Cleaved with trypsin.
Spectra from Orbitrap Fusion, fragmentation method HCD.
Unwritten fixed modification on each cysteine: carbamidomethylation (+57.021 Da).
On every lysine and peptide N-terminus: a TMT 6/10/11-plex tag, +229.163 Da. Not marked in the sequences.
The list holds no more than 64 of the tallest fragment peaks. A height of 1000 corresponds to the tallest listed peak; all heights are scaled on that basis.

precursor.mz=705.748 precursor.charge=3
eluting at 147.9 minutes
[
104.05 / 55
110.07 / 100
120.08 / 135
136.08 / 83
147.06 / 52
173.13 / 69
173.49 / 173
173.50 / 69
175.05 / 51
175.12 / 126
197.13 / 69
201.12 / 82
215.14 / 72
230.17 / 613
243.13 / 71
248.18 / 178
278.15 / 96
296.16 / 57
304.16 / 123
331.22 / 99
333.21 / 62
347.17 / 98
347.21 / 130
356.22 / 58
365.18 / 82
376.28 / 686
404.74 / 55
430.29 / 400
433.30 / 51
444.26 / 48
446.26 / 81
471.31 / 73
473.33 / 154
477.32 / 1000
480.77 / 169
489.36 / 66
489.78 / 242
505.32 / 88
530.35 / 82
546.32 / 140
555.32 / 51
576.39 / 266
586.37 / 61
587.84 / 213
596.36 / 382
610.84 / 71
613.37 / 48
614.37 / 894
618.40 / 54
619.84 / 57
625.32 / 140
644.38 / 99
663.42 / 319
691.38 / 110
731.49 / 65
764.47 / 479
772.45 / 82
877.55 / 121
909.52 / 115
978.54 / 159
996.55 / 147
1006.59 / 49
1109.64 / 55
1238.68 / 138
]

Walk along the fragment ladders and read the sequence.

A precursor at m/z 705.748 with charge 3+ means a neutral mass of 2114.222 Da.

Starting from water plus a proton (19.018), the y series reads from the C-terminus:
y1 376.28: +357.26 = K(+229.16)
y2 477.32: +101.04 = T
y3 576.39: +99.07 = V
y4 663.42: +87.03 = S
y5 764.47: +101.05 = T
y6 877.55: +113.08 = L/I
y7 1006.59: +129.04 = E
Remainder from the last y ion to MH+: 1108.64 = a stretch that the mass alone does not identify

b series, N-terminal residue first, counted from a proton (1.007):
b1 331.22: +330.21 = T with the terminal +229.16
b2 430.29: +99.07 = V
b4 614.37: +184.08 = possibly P + S
b? 909.52: +295.15 = a stretch that the mass alone does not identify
b? 996.55: +87.03 = S
b? 1109.64: +113.09 = L/I
b? 1238.68: +129.04 = E

Result: TV{184.08}{295.15}SLELTSVTK, incomplete where a mass is shown. I and L are not distinguished.

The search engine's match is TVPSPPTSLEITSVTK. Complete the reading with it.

184.08 = PS (calculated 184.085)
295.15 = PPT (calculated 295.153)
Whole peptide: calculated 2114.224 Da, measured 2114.222.

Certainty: 0.99
Assignments: 477.32 is y2+ | 614.37 is b4+ | 376.28 is y1+ | 230.17 is whole tag | 764.47 is y5+ | 430.29 is b2+ | 596.36 is b4-H2O+ | 663.42 is y4+ | 576.39 is y3+ | 978.54 is b8-H2O+ | 996.55 is b8+ | 625.32 is internal PPTSLE | 1238.68 is b10+ | 877.55 is y6+ | 909.52 is b7+ | 331.22 is b1+ | 278.15 is internal PPT-H2O | 201.12 is internal SL | 215.14 is internal IT | 243.13 is internal LE | 173.13 is internal SL-CO | 197.13 is internal VP | 586.37 is a4+ | 356.22 is internal LEI | 296.16 is internal PPT | 1109.64 is b9+ | 1006.59 is y7+